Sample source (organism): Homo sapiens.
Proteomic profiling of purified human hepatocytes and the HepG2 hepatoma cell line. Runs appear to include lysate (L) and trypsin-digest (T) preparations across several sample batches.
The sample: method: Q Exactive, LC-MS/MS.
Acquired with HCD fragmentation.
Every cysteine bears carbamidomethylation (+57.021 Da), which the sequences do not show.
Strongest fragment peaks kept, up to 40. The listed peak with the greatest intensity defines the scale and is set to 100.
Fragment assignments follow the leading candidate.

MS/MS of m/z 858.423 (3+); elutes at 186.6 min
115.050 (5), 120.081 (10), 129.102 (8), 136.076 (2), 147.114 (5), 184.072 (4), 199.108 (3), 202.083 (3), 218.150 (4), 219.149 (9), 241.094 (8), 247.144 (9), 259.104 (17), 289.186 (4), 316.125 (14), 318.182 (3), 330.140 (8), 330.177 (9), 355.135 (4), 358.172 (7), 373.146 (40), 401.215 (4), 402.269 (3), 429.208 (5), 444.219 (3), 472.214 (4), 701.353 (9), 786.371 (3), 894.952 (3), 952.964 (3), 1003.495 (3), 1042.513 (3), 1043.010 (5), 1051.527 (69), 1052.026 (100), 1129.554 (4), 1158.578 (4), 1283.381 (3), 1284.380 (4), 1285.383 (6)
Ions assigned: y1 +K at 147.11, y2 +A at 218.15, y3 +A at 289.19, y4 +L at 402.27, y16^2+ at 894.95, y19^2+ +PTD at 1051.53, y21^2+ +GV at 1129.55, b1 +(carb)-A at 115.05, b2 +S at 202.08, b3 +G at 259.10, b4 +G at 316.13, b5 +G at 373.15, b6 +V at 472.21, y1-18 at 129.10, y19-18^2+ at 1042.51, y19-17^2+ at 1043.01, b2-18 at 184.07, b3-18 at 241.09, b5-18 at 355.14, a6 at 444.22, internal PT at 199.11, internal QATG at 358.17, y19^2+ M+1 at 1052.03
Best hit: (carb)-ASGGGVPTDEEQATGLEREIMLAAK (prob. 0.90)
Modifications: carbamylation on the N-terminus
Calculated mass: 2572.2439 Da
Intensity explained: 77%
Cleavages seen: 11 of 24
Source protein: Cytochrome c oxidase subunit 5B, mitochondrial (COX5B, P10606)
Location: 32-56
Organism: Homo sapiens
Precursor neutral mass: 2572.247 Da
Residues whose order the peaks leave open: P7-D9, E10-M21